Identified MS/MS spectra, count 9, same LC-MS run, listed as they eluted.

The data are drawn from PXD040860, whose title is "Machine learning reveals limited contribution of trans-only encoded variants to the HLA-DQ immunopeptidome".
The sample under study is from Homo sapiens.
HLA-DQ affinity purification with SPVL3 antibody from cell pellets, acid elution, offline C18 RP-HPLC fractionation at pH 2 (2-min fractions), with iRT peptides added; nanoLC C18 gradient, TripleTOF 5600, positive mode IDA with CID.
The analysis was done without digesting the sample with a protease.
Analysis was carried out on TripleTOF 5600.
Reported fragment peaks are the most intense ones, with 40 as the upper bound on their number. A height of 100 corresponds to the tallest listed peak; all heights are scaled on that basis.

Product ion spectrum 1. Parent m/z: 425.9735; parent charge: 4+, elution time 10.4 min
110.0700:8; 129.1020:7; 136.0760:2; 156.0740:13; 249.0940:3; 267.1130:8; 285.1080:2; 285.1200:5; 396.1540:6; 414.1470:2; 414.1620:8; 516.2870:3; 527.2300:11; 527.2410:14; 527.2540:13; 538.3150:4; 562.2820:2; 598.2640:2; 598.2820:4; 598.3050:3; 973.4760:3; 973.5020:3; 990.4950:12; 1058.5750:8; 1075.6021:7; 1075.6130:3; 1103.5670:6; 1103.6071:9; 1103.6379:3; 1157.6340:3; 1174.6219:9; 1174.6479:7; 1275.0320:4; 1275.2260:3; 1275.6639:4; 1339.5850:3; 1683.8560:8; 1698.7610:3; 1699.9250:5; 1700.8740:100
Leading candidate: KDGKGARYNLAIEEH, probability 90%
Elemental formula: C73H117N23O24
Protein match: Cathepsin Z (CTSZ, Q9UBR2)
Position in protein: 281-295
Peaks accounted for:
immonium H: 110.0700
immonium Y: 136.0760
y1: 156.0740
y2-H2O: 267.1130
y2: 285.1200
y3-H2O: 396.1540
y3: 414.1620
y4: 527.2410
y5: 598.2820
b9-NH3: 973.4760
b9: 990.4950
a10: 1075.6021
b10: 1103.6071
b11-NH3: 1157.6340
b11: 1174.6219
precursor: 1700.8740

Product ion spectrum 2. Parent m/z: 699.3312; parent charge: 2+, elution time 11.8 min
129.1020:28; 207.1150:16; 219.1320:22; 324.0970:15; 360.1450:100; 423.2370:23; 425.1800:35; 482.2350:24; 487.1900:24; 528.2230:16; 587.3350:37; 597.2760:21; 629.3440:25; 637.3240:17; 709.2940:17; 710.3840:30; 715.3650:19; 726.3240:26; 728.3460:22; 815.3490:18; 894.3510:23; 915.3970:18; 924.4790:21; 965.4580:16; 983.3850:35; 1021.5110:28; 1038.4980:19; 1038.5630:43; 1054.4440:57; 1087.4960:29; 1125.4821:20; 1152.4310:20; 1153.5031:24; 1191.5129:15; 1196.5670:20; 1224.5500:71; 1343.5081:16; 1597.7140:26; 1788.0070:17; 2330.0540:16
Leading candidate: NPVDENGAKIPDE, probability 90%
Elemental formula: C58H92N16O24
Protein match: Mitochondrial import inner membrane translocase subunit TIM50 (TIMM50, Q3ZCQ8)
Position in protein: 89-101
Peaks accounted for:
y3: 360.1450
b7-NH3: 709.2940
b7: 726.3240
b10-NH3: 1021.5110
b10: 1038.4980
y10: 1087.4960

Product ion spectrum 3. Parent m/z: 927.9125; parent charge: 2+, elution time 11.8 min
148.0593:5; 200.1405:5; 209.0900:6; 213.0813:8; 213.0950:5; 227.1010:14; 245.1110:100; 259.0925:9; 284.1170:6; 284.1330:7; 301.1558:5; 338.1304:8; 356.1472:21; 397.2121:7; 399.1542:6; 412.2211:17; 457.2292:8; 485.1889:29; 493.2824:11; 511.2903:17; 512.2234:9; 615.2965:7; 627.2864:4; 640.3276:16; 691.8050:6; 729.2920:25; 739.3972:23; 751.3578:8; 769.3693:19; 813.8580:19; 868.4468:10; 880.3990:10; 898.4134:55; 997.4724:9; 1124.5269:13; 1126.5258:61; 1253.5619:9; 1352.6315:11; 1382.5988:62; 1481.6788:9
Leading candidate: IDPDAKVEEEPEEEPE, probability 99%
Elemental formula: C78H119N17O35
Protein match: Endoplasmin (HSP90B1, P14625)
Position in protein: 749-764
Peaks accounted for:
y1: 148.0593
int AK: 200.1405
y2-H2O: 227.1010
y2: 245.1110
int EE: 259.0925
y3-H2O: 356.1472
int DPDA: 399.1542
int PDAK: 412.2211
y4-H2O: 485.1889
int PDAKV: 511.2903
b5: 512.2234
b6: 640.3276
y6: 729.2920
b7: 739.3972
y14^2: 813.8580
b8: 868.4468
b9: 997.4724
b10: 1126.5258
b12: 1352.6315
b13: 1481.6788

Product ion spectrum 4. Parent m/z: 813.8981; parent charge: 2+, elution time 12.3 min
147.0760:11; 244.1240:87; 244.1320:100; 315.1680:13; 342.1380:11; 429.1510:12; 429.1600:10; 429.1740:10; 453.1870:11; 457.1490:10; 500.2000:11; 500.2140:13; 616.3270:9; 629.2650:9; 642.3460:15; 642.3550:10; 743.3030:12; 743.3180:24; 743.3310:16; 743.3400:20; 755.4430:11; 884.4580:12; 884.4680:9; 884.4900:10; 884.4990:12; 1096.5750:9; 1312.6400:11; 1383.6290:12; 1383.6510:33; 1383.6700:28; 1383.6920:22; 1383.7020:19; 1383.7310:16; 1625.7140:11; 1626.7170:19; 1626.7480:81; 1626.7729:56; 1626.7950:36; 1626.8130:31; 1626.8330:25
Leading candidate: IDKEGVIEPDTDAPQ, probability 99%
Elemental formula: C69H111N17O28
Peaks accounted for:
y1: 147.0760
y2: 244.1320
y3: 315.1680
int PDTD: 429.1600
int PDTDA: 500.2000
y6-NH3: 629.2650
b6: 642.3460
y7: 743.3180
b7: 755.4430
b8: 884.4680
b10: 1096.5750
b12: 1312.6400
b13: 1383.6700
precursor: 1626.7950

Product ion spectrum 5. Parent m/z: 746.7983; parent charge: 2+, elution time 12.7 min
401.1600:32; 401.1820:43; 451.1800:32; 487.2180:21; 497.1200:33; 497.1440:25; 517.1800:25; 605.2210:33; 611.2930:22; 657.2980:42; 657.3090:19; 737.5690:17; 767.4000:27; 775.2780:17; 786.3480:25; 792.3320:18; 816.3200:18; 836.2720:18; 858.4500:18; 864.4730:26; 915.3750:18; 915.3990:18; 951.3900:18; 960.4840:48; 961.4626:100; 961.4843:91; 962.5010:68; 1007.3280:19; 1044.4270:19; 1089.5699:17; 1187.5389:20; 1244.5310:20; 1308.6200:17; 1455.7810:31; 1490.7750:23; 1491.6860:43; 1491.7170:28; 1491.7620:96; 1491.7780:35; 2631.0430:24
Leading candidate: EEVAEVEEEEADD, probability 90%
Elemental formula: C59H89N13O32
Protein match: Amyloid-beta precursor protein (APP, P05067)
Position in protein: 232-244
Peaks accounted for:
b6: 657.3090
b7: 786.3480
y7: 836.2720
b8: 915.3990
b9: 1044.4270
b11: 1244.5310

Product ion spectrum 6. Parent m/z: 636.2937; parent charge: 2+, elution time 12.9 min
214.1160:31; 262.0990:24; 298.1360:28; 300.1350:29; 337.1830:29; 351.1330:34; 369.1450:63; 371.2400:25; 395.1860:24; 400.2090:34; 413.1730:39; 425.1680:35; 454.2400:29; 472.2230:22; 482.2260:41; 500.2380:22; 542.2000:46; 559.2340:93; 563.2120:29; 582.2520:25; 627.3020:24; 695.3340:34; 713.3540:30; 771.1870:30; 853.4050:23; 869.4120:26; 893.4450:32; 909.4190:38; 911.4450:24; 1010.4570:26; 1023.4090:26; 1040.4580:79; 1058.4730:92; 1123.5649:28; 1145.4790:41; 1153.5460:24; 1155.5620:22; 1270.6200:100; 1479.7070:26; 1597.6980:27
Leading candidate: NVPDSSLPAENE, probability 90%
Elemental formula: C52H82N14O23
Peaks accounted for:
b2: 214.1160
y2: 262.0990
int PAE: 298.1360
int PDSSL: 500.2380
y5-NH3: 542.2000
y5: 559.2340
b6-H2O: 582.2520
precursor-H2O^2: 627.3020
b7-H2O: 695.3340
b7: 713.3540
b10: 1010.4570
y10-H2O: 1040.4580
y10: 1058.4730

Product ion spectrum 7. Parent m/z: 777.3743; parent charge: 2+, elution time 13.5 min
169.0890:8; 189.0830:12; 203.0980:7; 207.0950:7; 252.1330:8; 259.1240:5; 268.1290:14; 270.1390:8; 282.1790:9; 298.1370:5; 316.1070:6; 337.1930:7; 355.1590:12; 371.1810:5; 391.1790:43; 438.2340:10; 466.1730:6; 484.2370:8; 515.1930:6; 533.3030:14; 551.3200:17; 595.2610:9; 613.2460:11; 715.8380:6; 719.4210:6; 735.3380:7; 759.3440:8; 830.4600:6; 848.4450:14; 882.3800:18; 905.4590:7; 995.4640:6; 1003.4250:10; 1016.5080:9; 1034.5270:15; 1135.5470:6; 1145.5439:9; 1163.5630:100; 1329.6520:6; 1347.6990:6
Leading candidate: LPAPATPAEGEEPSTS, probability 99%
Elemental formula: C66H104N16O27
Protein match: NEDD4-like E3 ubiquitin-protein ligase WWP2 (WWP2, O00308)
Position in protein: 272-287
Peaks accounted for:
y2-H2O: 189.0830
y2: 207.0950
int PAT-H2O: 252.1330
int PAT: 270.1390
b3: 282.1790
int PAE: 298.1370
int PAEG: 355.1590
y4: 391.1790
int PAPAT: 438.2340
b6-H2O: 533.3030
b6: 551.3200
int PAEGEE: 613.2460
b8: 719.4210
b9-H2O: 830.4600
b9: 848.4450
b10: 905.4590
y10: 1003.4250
b11-H2O: 1016.5080
b11: 1034.5270
a12: 1135.5470
b12-H2O: 1145.5439
b12: 1163.5630
b14-H2O: 1329.6520

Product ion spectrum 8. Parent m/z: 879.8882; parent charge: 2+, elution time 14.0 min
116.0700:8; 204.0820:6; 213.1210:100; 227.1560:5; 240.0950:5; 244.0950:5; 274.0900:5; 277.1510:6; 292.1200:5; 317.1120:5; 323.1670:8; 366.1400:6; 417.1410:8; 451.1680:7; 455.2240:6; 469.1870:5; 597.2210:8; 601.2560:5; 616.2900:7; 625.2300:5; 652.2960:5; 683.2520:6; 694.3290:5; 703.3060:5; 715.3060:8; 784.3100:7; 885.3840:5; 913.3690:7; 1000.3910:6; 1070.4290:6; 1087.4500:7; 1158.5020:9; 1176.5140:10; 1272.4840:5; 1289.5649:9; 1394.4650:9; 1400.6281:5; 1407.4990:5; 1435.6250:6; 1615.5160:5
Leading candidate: LNEEDNSESSAIEQPP, probability 90%
Elemental formula: C71H111N19O33
Protein match: NEDD4 family-interacting protein 2 (NDFIP2, Q9NV92)
Position in protein: 109-124
Peaks accounted for:
y1: 116.0700
y2: 213.1210
int NE: 244.0950
int DNS: 317.1120
y3-H2O: 323.1670
b4-NH3: 469.1870
b5: 601.2560
b6: 715.3060
b7-H2O: 784.3100
b8-H2O: 913.3690
b9-H2O: 1000.3910
b10-H2O: 1087.4500
y11: 1158.5020
b12-NH3: 1272.4840
b12: 1289.5649
b13-H2O: 1400.6281

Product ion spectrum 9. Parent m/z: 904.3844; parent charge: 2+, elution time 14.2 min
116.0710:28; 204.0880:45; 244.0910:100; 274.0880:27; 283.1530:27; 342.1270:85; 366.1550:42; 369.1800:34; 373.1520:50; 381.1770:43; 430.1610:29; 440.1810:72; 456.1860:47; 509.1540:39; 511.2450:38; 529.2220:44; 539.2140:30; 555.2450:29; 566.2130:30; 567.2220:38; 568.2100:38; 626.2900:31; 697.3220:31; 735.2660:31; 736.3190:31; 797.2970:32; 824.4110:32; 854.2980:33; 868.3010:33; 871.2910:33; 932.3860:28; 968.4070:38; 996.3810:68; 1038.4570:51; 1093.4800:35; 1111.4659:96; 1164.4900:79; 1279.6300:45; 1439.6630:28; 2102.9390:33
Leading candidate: DGAVDAPAPDEPEGGDGAAP, probability 90%
Elemental formula: C74H110N20O33
Protein match: Leukosialin (SPN, P16150)
Position in protein: 381-400
Peaks accounted for:
y1: 116.0710
b3: 244.0910
int PDE: 342.1270
int PAPD: 381.1770
b5-H2O: 440.1810
b6: 529.2220
b7: 626.2900
b8: 697.3220
y11-H2O: 996.3810
b11: 1038.4570
y12-H2O: 1093.4800
y12: 1111.4659
y13-H2O: 1164.4900